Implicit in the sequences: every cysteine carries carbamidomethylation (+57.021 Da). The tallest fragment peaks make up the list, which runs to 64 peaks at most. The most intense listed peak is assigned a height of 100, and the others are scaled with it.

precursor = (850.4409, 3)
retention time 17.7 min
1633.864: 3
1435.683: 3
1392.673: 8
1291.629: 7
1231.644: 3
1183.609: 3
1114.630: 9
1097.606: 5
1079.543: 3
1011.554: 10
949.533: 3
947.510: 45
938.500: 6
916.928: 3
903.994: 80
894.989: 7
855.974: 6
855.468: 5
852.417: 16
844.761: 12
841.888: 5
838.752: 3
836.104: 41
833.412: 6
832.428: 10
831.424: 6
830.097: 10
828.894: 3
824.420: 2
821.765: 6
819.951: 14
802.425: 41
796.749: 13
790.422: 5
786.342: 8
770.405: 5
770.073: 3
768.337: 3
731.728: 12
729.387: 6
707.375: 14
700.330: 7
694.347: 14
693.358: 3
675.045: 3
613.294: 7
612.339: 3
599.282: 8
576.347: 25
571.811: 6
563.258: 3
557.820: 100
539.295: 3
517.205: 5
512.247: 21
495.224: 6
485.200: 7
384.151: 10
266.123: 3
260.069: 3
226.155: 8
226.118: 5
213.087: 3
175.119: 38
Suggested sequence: [Carbamyl]-TPDGNKSPAPKPSDLRPGDVSSKR
Chance of being right: 0.90
Could also be: none found
Elemental formula: C106H177N35O38; Matched intensity: 66%; Protein's organism: Homo sapiens; Observed mass: 2548.301 Da
Matched peaks:
175.119 → y1
213.087 → int PD
226.155 → int PK
384.151 → int PDGN
512.247 → int PDGNK
557.820 → y10^2+
576.347 → y5
599.282 → int PDGNKS
707.375 → y13^2+
731.728 → y21^3+
770.073 → y22^3+
770.405 → y22^3+ isotope
802.425 → y23^3+
819.951 → y15^2+
844.761 → p-NH3^3+
855.468 → y16^2+
855.974 → y16^2+ isotope
894.989 → y17-H2O^2+
903.994 → y17^2+
938.500 → y18-H2O^2+
947.510 → y18^2+
1011.554 → y19^2+
1097.606 → y10-NH3
1114.630 → y10
1435.683 → b14

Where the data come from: The sample was prepared from Homo sapiens. Recorded for this sample: material: lung tissue; clinical group: lung squamous cell carcinoma tumor; method: label-free LC-MS/MS, Q Exactive, basic reversed-phase fractionation; fraction: bRPLC fraction 11. Digestion of the proteins employed trypsin. Fragment ions were generated by HCD.